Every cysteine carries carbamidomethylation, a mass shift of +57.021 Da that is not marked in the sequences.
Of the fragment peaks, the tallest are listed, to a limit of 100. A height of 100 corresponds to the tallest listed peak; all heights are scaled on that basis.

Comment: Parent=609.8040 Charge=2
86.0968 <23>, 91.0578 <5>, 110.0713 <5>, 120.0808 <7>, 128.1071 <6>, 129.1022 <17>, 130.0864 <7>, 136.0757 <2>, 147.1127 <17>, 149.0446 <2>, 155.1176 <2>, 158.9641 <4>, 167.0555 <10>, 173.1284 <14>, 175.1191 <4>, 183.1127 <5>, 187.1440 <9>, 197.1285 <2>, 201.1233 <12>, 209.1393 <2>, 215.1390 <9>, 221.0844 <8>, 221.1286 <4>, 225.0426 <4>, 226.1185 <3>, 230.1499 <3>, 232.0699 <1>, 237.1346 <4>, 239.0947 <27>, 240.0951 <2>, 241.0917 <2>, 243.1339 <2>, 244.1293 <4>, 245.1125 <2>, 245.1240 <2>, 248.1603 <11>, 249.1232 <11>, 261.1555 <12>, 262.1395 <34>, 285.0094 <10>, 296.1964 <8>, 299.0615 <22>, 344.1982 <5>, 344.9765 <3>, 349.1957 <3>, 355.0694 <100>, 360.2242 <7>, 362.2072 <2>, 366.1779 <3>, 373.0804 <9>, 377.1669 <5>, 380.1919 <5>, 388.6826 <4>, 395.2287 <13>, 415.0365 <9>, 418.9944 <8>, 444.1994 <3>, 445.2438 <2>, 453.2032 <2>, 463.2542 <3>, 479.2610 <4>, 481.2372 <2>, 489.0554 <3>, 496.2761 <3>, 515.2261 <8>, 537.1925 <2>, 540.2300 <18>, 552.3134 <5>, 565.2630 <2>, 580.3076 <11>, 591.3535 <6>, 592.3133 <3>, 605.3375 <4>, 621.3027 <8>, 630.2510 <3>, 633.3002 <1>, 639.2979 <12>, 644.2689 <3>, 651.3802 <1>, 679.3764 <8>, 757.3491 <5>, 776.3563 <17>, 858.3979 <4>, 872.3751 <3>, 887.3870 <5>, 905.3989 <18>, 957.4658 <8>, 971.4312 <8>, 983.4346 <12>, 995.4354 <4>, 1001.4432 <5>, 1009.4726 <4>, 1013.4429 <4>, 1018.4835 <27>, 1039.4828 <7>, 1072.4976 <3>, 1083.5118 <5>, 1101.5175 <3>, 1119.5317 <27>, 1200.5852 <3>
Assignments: 147.1127: y1 +K | 262.1395: y2 +D | 377.1669: y3 +D | 540.2300: y4 +Y | 639.2979: y5 +V | 776.3563: y6 +H | 388.6826: y6(2+) | 905.3989: y7 +E | 453.2032: y7(2+) | 1018.4835: y8 +I | 1119.5317: y9 +T | 201.1233: b2 +VT | 580.3076: b5 +IEH | 679.3764: b6 +V | 957.4658: b8 +YD | 1072.4976: b9 +D | 129.1022: y1-H2O | 130.0864: y1-NH3 | 244.1293: y2-H2O | 245.1125: y2-NH3 | 887.3870: y7-H2O | 444.1994: y7-H2O(2+) | 1101.5175: y9-H2O | 183.1127: b2-H2O | 296.1964: b3-H2O | 173.1284: a2 | 552.3134: a5 | 651.3802: a6 | 366.1779: int EHV | 380.1919: int IEH | 479.2610: int IEHV | 481.2372: int TIEH | 515.2261: int HVYD | 86.0968: imm(L/I) | 110.0713: imm(H) | 136.0757: imm(Y)
What it could be:
* VTIEHVYDDK: 99%
Molecular formula: C54H83N13O19
Mass error: +0.5 ppm
Backbone bonds with an ion: 9 of 9
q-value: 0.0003
Source protein: Putative adhesin (NCAV_1344, A0A2K5AS86)
Protein positions: 735-744
Taxon: Candidatus Nitrosocaldus

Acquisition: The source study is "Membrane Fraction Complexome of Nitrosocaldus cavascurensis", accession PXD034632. This one is from Candidatus Nitrosocaldus cavascurensis. The sample: material: cell membrane fraction; medium: freshwater medium with 1 mM ammonium chloride and 1 mM pyruvate; setting: bioreactor batch culture at 68 °C, pH 7.0; extract: n-dodecyl-beta-D-maltoside solubilized membrane proteins, blue-native PAGE gel bands. The digest was prepared with trypsin. Instrument | Q Exactive HF. Fragments with a clear isotope pattern were recalculated as singly charged ions.